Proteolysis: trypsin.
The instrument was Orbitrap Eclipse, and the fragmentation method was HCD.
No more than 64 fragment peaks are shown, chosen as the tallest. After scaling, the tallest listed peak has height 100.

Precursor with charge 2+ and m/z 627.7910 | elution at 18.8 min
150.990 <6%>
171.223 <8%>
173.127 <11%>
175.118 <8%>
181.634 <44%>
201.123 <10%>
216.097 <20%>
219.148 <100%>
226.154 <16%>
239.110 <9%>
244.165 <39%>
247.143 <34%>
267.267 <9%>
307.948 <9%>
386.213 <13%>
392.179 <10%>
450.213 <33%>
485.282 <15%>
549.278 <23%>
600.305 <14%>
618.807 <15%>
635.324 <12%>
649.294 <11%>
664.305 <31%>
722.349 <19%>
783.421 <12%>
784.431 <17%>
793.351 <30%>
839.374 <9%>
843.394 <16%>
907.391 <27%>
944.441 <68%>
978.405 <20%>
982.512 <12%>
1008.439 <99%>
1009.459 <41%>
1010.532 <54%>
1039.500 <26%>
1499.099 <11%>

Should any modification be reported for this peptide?
Reportable modification: yes; oxidation on M10.

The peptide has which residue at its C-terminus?
Residue: arginine (R).

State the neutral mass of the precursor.
1253.567 Da, calculated as (m/z − 1.00728) × 2.

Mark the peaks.
a2 = 219.15, y9 = 1008.44, y9-CH4SO = 944.44, b2 = 247.14, y4 = 450.21, y6 = 664.31, y7 = 793.35, y8 = 907.39, y5 = 549.28, TN internal = 216.10, y8-CH4SO = 843.39, y5-CH4SO = 485.28, y6-CH4SO = 600.31, y4-CH4SO = 386.21, VT-CO internal = 173.13, VT internal = 201.12, y1 = 175.12

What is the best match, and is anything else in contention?
FVTNEDVGAM[+15.9949]R
Confidence in the match: firm

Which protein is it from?
ATP-dependent RNA helicase eIF4A (TIF1, P10081), residues 363 to 373.

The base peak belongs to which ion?
Peak at m/z 219.148, assigned a2: the first 2 residues (FV), charge 1+, minus CO.